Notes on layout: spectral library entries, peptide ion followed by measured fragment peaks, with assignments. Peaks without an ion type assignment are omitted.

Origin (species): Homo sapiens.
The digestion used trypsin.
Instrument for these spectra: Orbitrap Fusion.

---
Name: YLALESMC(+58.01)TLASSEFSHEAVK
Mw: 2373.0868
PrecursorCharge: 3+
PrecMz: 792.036
x: [120.081,129.102,130.086,136.076,147.113,157.134,185.129,215.141,243.134,246.182,249.160,277.156,348.194,446.266,583.319,670.349,817.433,884.390,892.899,946.469,1033.499,1049.477,1120.535,1191.570,1304.667]
ab: [7,10,26,71,15,14,12,7,7,8,100,60,33,7,10,11,7,7,16,12,15,8,28,33,8]
ion: ["Imm-F","y1-H2O","y1-NH3","Imm-Y","y1","int LA-CO","int LA","int TL","int LE","y2","a2","b2","b3","y4","y5","y6","y7","y16-NH3 2+","y16 2+","y8","y9","y19 2+","y10","y11","y12"]
How sure: confident

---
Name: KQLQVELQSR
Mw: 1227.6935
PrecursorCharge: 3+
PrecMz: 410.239
x: [120.081,158.093,175.119,229.119,239.151,240.135,242.151,245.125,249.657,257.162,262.152,352.237,353.223,370.248,372.202,373.186,390.212,481.281,485.284,486.273,498.308,503.298,569.381,580.351,597.377,614.331,632.342,709.396,726.419,731.410]
ab: [5,11,36,5,7,9,29,8,4,10,30,6,6,20,9,23,61,25,5,6,22,100,4,11,17,37,52,5,8,12]
ion: ["b2-H2O 2+","y1-NH3","y1","int VE","b2-H2O","b2-NH3","int QL","y2-NH3","b4 2+","b2","y2","b3-H2O","b3-NH3","b3","y3-H2O","y3-NH3","y3","b4-NH3","y4-H2O","y4-NH3","b4","y4","a5","b5-NH3","b5","y5-H2O","y5","b6-NH3","b6","y6"]
How sure: confident

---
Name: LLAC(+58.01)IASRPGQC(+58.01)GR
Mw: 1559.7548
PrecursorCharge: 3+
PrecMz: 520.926
x: [175.119,199.181,205.065,227.176,232.141,233.060,247.112,275.108,298.214,346.146,459.718,495.237,551.780,632.288,658.803,659.297,667.807,675.293,724.349,901.402,972.438]
ab: [3,31,2,14,1,4,2,1,3,3,4,12,12,26,2,3,100,10,20,3,4]
ion: ["y1","a2","int AC(+58.01)-CO","b2","y2","int AC(+58.01)","int C(+58.01)I-CO","int C(+58.01)I","b3","int LAC(+58.01)","y8 2+","y9 2+","y10 2+","y11 2+","y12-H2O 2+","y12-NH3 2+","y12 2+","y6","y13 2+","y8-NH3","y9-NH3"]
How sure: confident